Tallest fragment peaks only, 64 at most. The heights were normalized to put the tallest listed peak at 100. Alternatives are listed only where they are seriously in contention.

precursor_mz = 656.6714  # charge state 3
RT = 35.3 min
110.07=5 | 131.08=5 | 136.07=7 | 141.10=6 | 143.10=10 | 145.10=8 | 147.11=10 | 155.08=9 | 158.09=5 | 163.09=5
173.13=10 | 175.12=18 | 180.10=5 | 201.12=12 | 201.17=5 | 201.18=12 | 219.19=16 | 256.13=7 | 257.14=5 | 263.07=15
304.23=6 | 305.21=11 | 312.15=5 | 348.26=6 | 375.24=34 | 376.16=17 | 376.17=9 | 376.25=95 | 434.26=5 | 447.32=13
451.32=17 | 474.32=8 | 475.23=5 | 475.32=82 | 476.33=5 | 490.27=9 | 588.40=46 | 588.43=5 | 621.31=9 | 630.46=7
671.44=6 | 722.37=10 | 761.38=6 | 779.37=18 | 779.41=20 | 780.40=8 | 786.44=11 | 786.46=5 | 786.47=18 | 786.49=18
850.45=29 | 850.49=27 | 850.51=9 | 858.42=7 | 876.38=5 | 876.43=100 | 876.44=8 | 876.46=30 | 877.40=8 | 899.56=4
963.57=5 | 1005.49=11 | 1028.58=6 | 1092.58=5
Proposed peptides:
- [+304.2054]-AVLM[+15.9949]DLEPGTMDSIR (prob. 0.50)
- [+304.2054]-AVLM[+15.9949]DLEPGTMDSLR (prob. 0.50)
These differ only by I and L, which have the same mass.
Measured neutral mass: 1966.992 Da
Peaks accounted for for the first candidate: 876.43 -> y8; 376.25 -> b1; 475.32 -> b2; 588.40 -> b3; 375.24 -> y3; 850.45 -> b5; 786.47 -> b5-CH4SO; 779.37 -> y7; 376.16 -> internal-LM[+15.9949]D; 263.07 -> internal-M[+15.9949]D; 447.32 -> a2; 305.21 -> cleaved tag; 621.31 -> y5; 155.08 -> internal-PG; 490.27 -> y4; 858.42 -> y8-H2O; 256.13 -> internal-PGT; 671.44 -> b4-CH4SO; 348.26 -> a1; 158.09 -> y1-NH3; 1092.58 -> b7

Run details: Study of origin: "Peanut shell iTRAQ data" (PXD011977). The sample comes from Arachis hypogaea. Sample details: run type: fraction series; material: shell; extract: high-pH reversed-phase peptide fraction; itraq channels: mixed treatment conditions. Digestion was done with trypsin. The instrument was TripleTOF 5600.